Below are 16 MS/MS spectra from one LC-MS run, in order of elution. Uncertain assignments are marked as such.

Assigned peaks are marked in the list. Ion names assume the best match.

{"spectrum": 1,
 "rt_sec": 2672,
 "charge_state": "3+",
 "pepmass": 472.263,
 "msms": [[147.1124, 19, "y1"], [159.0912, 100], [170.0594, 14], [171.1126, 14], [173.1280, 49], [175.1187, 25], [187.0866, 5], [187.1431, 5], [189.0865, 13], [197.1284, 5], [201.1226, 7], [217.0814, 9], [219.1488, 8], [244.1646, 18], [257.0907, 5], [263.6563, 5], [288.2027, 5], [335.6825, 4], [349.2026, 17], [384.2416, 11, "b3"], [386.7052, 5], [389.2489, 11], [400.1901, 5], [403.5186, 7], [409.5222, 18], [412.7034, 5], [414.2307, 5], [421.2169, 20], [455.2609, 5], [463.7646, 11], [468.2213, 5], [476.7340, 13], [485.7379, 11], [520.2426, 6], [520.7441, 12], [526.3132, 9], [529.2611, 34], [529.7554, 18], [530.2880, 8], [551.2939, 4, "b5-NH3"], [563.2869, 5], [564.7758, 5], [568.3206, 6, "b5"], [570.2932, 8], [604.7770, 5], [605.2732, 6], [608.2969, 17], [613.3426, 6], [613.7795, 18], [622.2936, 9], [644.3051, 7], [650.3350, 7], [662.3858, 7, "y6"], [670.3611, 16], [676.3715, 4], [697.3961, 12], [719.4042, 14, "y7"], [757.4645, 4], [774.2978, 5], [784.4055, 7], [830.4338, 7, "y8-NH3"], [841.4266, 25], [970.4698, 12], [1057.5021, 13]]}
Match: VRQPSQGPTFGIK - medium, 80%; else another sequence or form - very low, 20%

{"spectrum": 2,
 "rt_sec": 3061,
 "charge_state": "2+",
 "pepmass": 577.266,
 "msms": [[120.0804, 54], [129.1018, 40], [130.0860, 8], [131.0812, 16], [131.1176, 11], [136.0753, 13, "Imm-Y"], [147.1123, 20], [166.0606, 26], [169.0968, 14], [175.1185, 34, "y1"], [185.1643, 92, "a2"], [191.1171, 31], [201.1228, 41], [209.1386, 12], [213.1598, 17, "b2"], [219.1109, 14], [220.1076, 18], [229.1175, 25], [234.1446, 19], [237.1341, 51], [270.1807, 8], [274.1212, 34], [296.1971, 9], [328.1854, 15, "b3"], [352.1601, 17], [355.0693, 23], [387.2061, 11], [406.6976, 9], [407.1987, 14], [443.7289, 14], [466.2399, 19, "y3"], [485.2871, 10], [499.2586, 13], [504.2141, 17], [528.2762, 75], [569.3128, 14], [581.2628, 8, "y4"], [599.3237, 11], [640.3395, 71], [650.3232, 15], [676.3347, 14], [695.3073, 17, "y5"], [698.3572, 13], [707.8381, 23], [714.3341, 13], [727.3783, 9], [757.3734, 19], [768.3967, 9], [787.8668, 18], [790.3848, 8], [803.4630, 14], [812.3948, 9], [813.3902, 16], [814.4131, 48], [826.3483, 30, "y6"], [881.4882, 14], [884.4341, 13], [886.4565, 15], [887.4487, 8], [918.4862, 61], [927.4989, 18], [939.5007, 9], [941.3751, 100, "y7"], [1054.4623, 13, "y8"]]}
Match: VIDMNDYQR - high, 99%
Monoisotopic mass: 1152.5234 Da
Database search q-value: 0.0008

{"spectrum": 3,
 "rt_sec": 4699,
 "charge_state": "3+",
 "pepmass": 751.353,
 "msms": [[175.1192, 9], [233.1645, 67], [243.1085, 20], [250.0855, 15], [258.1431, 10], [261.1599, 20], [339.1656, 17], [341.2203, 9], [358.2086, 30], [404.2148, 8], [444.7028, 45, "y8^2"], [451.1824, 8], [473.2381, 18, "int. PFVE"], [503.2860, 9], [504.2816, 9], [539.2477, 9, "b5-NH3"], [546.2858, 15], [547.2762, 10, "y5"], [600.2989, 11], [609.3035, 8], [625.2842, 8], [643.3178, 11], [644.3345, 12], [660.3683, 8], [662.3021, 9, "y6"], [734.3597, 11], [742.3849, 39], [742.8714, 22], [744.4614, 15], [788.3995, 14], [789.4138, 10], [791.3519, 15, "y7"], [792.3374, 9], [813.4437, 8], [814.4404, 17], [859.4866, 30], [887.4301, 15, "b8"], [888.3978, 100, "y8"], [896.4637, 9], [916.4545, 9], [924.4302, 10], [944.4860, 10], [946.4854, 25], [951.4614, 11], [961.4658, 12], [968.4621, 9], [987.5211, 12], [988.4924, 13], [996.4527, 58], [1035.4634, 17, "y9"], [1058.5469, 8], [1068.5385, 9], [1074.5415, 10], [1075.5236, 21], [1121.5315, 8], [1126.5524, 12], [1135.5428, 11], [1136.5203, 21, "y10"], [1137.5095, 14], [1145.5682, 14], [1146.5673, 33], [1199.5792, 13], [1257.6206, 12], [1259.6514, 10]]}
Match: DKNTPSPFVETFPEDEEAAK picked at isotope +1 - fairly high, 90%
Monoisotopic mass: 2250.0328 Da
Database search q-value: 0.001

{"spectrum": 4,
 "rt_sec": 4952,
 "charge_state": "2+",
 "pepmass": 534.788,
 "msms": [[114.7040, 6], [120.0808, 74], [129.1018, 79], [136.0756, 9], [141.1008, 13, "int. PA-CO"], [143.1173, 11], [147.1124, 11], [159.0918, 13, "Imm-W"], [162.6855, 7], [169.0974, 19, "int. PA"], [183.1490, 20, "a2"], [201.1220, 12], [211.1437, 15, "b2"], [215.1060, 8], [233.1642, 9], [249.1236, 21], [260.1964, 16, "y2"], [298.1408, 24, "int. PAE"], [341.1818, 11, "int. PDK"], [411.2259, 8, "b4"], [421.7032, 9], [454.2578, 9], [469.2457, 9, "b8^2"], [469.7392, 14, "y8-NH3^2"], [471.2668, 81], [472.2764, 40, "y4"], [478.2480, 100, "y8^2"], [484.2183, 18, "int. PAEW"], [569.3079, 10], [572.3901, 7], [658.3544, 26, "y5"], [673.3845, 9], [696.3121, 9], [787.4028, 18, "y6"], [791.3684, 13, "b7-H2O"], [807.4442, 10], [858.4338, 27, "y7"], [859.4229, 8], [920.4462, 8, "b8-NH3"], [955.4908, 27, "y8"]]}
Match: LPAEWPDKL - high, 99%
Monoisotopic mass: 1067.5651 Da
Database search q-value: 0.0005

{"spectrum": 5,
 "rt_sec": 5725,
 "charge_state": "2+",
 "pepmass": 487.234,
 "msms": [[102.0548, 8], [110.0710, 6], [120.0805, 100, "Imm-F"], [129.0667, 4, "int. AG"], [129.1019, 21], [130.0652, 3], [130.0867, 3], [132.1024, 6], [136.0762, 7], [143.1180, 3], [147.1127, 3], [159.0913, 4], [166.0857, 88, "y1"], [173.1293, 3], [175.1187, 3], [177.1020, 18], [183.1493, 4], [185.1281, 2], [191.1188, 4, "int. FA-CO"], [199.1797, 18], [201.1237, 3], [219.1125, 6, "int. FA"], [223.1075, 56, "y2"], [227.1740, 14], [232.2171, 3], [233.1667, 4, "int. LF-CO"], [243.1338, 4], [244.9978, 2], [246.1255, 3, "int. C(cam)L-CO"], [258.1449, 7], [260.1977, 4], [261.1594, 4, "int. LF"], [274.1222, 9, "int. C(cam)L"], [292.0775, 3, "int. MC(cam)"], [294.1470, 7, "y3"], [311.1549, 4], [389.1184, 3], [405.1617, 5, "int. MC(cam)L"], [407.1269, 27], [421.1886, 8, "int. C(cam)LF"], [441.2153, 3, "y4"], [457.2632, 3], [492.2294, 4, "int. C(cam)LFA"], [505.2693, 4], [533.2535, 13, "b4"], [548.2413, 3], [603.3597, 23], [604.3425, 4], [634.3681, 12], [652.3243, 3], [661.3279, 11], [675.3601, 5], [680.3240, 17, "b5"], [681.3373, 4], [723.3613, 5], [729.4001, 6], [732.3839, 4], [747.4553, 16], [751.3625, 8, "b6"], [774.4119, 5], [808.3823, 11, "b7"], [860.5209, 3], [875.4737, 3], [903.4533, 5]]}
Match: KMC(cam)LFAGF - fairly high, 90%
Monoisotopic mass: 972.4561 Da
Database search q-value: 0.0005

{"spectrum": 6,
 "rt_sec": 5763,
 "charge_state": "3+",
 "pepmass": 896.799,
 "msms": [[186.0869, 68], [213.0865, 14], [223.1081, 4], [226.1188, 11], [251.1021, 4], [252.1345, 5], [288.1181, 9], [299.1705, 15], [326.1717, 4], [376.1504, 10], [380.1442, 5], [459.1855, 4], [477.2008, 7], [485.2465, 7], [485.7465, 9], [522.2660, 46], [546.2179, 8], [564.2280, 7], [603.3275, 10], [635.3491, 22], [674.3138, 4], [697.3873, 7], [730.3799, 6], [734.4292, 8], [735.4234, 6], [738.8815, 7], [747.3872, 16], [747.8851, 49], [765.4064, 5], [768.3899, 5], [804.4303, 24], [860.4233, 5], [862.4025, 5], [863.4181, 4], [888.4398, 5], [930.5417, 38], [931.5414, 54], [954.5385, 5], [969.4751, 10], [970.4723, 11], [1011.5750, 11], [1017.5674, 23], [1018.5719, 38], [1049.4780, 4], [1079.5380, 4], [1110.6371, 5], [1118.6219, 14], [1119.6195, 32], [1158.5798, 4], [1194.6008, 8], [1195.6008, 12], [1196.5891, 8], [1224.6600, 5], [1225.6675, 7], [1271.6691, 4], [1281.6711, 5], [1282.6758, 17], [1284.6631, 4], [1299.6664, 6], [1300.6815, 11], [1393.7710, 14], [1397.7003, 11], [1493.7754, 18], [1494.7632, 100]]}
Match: unknown

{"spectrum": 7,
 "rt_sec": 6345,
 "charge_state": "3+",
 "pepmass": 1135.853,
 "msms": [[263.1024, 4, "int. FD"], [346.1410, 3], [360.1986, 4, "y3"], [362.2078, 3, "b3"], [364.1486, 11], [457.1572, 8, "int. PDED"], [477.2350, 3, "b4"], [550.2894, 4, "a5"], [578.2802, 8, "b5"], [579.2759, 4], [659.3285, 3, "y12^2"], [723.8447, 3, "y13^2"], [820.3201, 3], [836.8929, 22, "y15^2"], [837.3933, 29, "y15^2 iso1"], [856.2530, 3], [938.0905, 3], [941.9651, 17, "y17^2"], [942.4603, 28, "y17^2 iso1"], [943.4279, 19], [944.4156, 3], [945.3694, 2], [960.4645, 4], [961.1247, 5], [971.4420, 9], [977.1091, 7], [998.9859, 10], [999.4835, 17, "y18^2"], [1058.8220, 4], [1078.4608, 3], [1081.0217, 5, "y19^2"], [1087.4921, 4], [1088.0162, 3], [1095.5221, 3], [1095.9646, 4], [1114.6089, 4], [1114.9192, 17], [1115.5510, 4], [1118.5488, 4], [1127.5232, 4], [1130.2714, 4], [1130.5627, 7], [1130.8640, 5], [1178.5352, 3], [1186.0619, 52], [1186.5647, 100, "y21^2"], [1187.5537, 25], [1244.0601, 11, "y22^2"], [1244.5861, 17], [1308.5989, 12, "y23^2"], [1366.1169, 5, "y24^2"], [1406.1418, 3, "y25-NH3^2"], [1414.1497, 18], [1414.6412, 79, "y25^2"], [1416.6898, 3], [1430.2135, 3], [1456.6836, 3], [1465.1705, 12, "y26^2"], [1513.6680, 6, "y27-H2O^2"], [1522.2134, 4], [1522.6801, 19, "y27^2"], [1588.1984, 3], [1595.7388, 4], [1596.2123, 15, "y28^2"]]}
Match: TIFDTPDEDPNYN(deam)PLPEERPGGFAWGEGQR - medium, 70%; else TIFDTPDEDPN(deam)YNPLPEERPGGFAWGEGQR - very low, 5%; else another sequence or form - very low, 25%
The site of the modification is ambiguous.

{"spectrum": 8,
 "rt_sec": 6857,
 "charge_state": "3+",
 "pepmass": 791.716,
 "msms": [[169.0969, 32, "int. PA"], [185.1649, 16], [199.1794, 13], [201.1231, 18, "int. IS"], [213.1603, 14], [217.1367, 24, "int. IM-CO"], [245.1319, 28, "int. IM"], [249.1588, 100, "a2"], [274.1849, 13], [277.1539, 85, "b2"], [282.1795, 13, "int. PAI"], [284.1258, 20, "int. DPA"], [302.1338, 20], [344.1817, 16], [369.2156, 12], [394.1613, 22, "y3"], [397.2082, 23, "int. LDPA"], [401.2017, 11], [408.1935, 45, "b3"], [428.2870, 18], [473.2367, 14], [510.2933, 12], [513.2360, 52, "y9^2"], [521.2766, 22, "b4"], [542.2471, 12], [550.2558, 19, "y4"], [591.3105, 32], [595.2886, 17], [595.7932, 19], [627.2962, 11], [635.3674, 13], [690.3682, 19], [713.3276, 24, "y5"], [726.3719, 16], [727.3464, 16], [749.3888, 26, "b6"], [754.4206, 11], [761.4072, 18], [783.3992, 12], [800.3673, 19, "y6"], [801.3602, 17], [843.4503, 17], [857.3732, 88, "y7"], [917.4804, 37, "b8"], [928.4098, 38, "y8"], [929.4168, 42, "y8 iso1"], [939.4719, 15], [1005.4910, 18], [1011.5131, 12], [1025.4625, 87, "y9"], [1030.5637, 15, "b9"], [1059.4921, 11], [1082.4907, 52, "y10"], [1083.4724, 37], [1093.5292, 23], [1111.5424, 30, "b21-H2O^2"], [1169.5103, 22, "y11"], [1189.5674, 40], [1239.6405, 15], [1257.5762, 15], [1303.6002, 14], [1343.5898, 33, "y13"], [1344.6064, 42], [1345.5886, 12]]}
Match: YIMILDPAISSSGPAGSYRPYD - high, 99%
Monoisotopic mass: 2372.1358 Da
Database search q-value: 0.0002

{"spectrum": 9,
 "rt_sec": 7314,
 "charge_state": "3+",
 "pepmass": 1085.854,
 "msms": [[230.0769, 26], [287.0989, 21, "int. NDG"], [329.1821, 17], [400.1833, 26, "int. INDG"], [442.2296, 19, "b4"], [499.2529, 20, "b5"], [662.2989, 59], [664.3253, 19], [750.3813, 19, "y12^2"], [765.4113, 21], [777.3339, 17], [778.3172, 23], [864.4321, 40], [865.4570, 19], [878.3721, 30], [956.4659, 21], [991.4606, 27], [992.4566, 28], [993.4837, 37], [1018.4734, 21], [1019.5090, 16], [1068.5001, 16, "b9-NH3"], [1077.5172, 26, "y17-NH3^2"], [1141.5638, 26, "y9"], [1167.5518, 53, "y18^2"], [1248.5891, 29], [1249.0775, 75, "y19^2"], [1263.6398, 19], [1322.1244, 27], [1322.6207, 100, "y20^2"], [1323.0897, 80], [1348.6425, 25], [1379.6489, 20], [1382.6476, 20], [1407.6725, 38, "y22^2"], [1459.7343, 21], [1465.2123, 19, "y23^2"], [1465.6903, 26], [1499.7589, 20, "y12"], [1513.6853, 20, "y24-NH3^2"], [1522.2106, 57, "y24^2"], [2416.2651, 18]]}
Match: VINDGLFYYEQDLWTEKFEPEYSQ(deam)IK - low, 40%; else VINDGLFYYEQ(deam)DLWTEKFEPEYSQIK - very low, 30%; else another sequence or form - very low, 30%
The site of the modification is ambiguous.

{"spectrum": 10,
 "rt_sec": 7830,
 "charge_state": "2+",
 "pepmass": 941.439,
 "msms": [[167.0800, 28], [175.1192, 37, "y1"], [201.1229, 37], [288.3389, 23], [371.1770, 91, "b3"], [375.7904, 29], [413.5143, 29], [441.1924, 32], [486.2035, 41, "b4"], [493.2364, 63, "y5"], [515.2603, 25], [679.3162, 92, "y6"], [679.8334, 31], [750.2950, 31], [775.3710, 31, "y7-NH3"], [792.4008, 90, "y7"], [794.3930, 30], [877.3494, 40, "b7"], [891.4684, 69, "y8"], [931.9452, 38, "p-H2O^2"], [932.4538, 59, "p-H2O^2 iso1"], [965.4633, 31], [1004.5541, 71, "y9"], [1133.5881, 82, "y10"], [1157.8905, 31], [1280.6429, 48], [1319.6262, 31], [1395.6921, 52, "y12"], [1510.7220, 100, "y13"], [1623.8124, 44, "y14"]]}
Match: C(cam)PLDDFELVLWSSGSR picked at isotope +1 - high, 99%
Monoisotopic mass: 1879.8774 Da
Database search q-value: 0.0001

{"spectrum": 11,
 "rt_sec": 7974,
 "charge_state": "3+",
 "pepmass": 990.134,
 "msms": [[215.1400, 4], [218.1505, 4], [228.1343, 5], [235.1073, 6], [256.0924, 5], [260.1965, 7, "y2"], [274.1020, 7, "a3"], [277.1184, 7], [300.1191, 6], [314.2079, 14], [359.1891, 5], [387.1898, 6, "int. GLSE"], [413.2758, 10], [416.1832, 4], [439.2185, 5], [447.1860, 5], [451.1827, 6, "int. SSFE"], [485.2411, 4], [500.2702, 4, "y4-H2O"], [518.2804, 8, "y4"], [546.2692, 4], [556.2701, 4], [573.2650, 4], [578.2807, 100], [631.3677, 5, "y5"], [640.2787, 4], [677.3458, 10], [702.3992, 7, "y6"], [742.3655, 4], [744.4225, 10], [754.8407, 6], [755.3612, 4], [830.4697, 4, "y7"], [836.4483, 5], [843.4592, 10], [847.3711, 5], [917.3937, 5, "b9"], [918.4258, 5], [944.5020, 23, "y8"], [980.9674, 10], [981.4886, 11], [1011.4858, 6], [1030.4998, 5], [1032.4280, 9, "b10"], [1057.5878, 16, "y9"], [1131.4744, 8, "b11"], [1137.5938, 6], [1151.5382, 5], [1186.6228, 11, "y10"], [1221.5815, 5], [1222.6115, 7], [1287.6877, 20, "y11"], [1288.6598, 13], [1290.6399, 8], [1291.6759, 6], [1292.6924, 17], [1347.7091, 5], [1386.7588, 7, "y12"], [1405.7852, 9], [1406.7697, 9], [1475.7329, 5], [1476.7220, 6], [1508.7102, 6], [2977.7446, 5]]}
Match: EDGLSEQSADVSSFEVTELNQALEEIK picked at isotope +1 - high, 99%
Monoisotopic mass: 2966.3880 Da
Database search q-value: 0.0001

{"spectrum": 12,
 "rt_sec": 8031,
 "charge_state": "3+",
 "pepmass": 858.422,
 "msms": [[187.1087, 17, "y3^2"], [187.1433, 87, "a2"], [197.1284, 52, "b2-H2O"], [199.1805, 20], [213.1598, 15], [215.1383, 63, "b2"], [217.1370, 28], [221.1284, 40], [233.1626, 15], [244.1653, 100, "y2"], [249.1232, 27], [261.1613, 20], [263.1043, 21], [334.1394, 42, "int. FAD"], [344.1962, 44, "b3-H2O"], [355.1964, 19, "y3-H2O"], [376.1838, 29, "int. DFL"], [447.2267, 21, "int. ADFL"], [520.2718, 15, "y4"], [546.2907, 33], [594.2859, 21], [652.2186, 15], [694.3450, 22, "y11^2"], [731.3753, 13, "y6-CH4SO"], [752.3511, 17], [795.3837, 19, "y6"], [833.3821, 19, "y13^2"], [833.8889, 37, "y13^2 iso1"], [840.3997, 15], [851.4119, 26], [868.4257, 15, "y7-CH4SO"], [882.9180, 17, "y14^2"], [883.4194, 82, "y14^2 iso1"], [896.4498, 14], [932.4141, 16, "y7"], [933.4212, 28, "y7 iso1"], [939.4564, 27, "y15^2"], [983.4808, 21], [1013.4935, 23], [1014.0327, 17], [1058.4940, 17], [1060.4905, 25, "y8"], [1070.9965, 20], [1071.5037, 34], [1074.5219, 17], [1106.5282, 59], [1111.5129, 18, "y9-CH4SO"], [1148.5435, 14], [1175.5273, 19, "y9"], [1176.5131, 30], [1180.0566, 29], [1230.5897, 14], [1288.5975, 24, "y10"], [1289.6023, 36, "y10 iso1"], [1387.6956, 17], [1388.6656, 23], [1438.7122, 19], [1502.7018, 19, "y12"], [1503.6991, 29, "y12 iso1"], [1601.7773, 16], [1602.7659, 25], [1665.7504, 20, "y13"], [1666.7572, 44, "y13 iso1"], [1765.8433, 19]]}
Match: ITFADFLVYDVLDQHQM(ox)FEPK picked at isotope +1 - high, 98%
Monoisotopic mass: 2571.2356 Da
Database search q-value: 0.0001

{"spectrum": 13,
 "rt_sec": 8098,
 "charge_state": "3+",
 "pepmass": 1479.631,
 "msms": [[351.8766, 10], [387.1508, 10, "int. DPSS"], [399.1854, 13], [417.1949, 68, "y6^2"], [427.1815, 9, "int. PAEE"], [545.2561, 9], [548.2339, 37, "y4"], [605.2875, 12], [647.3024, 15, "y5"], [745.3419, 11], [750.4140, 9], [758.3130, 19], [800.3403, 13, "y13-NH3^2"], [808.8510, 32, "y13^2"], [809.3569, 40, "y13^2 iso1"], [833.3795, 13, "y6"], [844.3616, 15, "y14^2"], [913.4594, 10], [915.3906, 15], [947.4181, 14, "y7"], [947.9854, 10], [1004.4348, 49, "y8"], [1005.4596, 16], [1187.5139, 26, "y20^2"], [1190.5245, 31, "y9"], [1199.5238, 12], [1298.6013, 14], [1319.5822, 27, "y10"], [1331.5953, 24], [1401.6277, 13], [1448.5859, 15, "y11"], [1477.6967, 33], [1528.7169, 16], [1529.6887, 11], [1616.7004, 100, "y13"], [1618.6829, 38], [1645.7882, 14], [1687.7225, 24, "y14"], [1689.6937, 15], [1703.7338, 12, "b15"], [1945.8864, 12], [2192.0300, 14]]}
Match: NQPYIDDEWSGLN(deam)GLSSADPSSDWNAPAEEWGNWVDEER - low, 50%; else NQPYIDDEWSGLNGLSSADPSSDWNAPAEEWGNWVDEER picked at isotope +1 - very low, 30%; else N(deam)QPYIDDEWSGLNGLSSADPSSDWNAPAEEWGNWVDEER - very low, 5%; else another sequence or form - very low, 15%
Deamidation and a 13C precursor both add about 1 Da.

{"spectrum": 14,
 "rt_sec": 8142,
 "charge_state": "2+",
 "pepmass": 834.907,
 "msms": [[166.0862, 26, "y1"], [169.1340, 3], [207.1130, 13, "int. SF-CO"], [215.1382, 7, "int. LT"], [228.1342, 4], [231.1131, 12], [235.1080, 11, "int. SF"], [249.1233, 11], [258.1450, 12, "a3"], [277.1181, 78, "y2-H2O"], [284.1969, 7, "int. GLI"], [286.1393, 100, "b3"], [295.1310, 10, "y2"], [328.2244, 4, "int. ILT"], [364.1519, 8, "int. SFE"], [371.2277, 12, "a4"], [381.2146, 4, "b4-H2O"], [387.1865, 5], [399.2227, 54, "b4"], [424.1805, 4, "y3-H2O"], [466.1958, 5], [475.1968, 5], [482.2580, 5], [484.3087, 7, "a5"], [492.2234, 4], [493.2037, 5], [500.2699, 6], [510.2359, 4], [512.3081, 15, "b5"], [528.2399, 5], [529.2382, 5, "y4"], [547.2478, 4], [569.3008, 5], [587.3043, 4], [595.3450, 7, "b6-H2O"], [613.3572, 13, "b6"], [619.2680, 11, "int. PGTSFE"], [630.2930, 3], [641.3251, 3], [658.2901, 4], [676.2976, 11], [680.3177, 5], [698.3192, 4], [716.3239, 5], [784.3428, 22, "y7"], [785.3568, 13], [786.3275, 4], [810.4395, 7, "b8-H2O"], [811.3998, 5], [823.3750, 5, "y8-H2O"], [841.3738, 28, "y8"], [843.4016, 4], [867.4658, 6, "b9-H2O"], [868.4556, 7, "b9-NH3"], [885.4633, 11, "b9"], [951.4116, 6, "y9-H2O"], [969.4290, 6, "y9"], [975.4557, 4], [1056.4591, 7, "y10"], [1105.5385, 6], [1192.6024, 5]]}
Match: DGLILTSQGPGTSFEF - high, 99%
Monoisotopic mass: 1667.8043 Da
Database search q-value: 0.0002

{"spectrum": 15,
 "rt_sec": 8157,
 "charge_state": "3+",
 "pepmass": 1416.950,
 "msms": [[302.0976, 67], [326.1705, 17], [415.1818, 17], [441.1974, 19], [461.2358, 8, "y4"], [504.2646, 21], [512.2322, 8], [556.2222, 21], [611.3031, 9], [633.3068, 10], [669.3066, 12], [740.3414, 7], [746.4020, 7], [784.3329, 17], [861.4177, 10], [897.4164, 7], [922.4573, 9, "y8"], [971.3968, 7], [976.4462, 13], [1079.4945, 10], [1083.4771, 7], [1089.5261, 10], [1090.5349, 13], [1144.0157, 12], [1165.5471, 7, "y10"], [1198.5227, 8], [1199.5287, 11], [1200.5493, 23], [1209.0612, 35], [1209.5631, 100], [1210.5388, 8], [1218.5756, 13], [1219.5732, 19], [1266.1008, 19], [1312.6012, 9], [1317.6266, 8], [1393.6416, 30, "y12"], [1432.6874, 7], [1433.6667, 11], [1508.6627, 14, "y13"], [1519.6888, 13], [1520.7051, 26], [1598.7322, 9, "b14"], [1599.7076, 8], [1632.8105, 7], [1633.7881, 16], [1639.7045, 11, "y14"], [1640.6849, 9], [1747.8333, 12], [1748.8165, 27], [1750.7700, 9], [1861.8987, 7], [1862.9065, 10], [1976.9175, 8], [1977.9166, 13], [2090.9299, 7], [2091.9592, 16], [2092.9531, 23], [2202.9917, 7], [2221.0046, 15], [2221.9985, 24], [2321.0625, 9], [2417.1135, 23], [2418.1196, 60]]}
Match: EFEELIDSNHDGIVTMEELENYMDPMNEYNALNEAK picked at isotope +2 - low, 50%; else another sequence or form - low, 50%

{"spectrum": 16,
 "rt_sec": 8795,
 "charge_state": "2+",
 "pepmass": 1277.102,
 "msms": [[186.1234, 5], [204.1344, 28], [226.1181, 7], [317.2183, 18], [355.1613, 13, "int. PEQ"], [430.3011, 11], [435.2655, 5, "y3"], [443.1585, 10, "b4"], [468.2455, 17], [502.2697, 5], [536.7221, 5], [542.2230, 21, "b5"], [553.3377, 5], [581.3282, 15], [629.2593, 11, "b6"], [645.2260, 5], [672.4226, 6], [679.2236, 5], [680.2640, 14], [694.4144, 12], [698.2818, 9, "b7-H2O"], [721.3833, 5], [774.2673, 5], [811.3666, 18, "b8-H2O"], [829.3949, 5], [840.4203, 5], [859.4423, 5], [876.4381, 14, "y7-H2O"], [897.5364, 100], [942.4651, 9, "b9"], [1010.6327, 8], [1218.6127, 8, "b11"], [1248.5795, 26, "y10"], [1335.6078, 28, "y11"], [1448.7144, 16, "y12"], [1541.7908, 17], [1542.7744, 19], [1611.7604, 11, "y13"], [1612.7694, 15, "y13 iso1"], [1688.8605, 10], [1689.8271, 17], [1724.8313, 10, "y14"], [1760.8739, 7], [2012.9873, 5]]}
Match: C(pyrocam)LDAVSSLLYLSPEQQTDDFLR - very low, 35%; else another sequence or form - medium, 65%

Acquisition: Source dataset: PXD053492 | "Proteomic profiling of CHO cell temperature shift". Species sampled: Cricetulus griseus. Conditions of this sample: strain: CHO-K1 (monoclonal antibody producing); material: cells; medium: SFM-II; treatment: 37 °C (no shift). Proteins were digested with trypsin. Instrument = Orbitrap Eclipse; fragmentation = HCD.